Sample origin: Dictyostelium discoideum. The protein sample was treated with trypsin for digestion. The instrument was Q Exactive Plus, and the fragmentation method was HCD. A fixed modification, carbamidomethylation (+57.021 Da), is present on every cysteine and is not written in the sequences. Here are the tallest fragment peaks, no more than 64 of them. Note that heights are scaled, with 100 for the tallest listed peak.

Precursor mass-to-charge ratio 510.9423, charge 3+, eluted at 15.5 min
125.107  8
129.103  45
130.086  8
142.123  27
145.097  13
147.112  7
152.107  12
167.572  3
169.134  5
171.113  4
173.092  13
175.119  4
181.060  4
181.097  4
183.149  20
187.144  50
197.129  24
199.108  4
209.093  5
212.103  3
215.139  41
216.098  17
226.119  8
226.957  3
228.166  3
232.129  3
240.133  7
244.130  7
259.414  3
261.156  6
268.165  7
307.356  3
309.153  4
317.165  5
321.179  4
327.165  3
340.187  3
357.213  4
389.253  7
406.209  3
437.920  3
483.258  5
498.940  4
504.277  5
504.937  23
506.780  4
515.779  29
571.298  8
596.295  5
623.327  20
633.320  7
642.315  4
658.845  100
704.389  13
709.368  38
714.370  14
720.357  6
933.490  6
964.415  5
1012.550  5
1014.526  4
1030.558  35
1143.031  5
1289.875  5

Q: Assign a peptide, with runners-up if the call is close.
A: LTASQPTQTVDKNK
Chance of being right: 99%
Could also be: none

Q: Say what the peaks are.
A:
147.112	y1
261.156	y2
389.253	y3
504.277	y4
704.389	y6
933.490	y8
1030.558	y9
515.779	y9++
623.327	y11++
658.845	y12++
709.368	y13++
215.139	b2
129.103	y1-H2O
130.086	y1-NH3
244.130	y2-NH3
1012.550	y9-H2O
506.780	y9-H2O++
571.298	y10-NH3++
197.129	b2-H2O
268.165	b3-H2O
483.258	b5-H2O
187.144	a2
504.937	precursor-H2O+++
145.097	internal TA-CO
171.113	internal PT-CO
173.092	internal TA
181.097	internal PT-H2O
199.108	internal PT
216.098	internal SQ
226.119	internal QP
309.153	internal QPT-H2O
327.165	internal QPT

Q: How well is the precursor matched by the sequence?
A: With a calculated m/z of 510.9423, the error comes to +0.1 ppm.

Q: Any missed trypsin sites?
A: Yes; the enzyme missed 1, after K12.